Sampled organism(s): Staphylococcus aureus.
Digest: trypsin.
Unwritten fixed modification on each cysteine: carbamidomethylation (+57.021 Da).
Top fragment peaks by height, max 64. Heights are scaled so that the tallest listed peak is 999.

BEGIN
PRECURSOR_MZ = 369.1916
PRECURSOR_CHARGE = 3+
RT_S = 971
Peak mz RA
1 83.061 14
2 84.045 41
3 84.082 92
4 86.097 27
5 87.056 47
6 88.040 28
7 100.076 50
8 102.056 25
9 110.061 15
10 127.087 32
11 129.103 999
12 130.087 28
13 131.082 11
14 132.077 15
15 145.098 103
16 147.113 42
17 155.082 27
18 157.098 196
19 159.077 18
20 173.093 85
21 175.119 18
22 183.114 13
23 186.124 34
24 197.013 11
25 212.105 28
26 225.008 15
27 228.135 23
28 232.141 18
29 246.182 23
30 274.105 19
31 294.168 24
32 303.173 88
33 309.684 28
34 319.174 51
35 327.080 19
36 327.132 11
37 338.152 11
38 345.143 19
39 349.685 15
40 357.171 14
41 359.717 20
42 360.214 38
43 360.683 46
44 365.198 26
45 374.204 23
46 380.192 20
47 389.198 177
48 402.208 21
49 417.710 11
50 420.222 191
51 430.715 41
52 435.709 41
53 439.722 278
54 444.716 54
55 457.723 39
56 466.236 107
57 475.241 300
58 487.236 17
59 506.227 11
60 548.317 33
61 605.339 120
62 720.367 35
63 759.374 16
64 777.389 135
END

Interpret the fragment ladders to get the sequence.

A neutral mass of 1104.553 Da follows from the precursor at m/z 369.1916 with charge 3+.

y ladder, read from the C-terminal end, beginning with water plus a proton (19.018):
y1 175.119: +156.101 = R
y2 232.141: +57.022 = G
y3 319.174: +87.033 = S
y4 420.222: +101.048 = T
y5 548.317: +128.095 = K
y6 605.339: +57.022 = G
y7 720.367: +115.028 = possibly D
y8 777.389: +57.022 = G
How far from the last y ion to MH+? 328.17 = an unassigned stretch

Here is the b series, read from the N-terminus and starting from a proton (1.007):
b? 157.098: +156.091 = possibly R, or G + V (order not shown)
b? 228.135: +71.037 = A

From b 228.135, y 777.389 and the neutral mass: 101.04 = T

Putting the steps together: [156.091 Da]ATG[115.028 Da]GKTSGR. This is not a full sequence.

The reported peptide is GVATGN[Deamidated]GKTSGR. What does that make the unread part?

GV accounts for the 156.091 gap (calc. 156.090).
N[Deamidated] accounts for the 115.028 gap (calc. 115.027).
Total: 1104.552 Da calculated, 1104.553 Da from the precursor.

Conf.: 99%
Assignments: 84.082 = imm(K-NH3); 129.103 = a2; 131.082 = internal TG-CO; 145.098 = internal AT-CO; 155.082 = internal AT-H2O; 157.098 = b2; 159.077 = internal TG; 173.093 = internal AT; 175.119 = y1; 186.124 = internal GK; 228.135 = b3; 232.141 = y2; 274.105 = internal TGN[Deamidated]; 294.168 = y6-H2O++; 303.173 = y6++; 319.174 = y3; 345.143 = internal ATGN[Deamidated]; 360.683 = y7++; 374.204 = internal GKTS; 380.192 = y8-H2O++; 389.198 = y8++; 402.208 = y4-H2O; 420.222 = y4; 430.715 = y9-H2O++; 439.722 = y9++; 475.241 = y10++; 548.317 = y5; 605.339 = y6; 720.367 = y7; 759.374 = y8-H2O; 777.389 = y8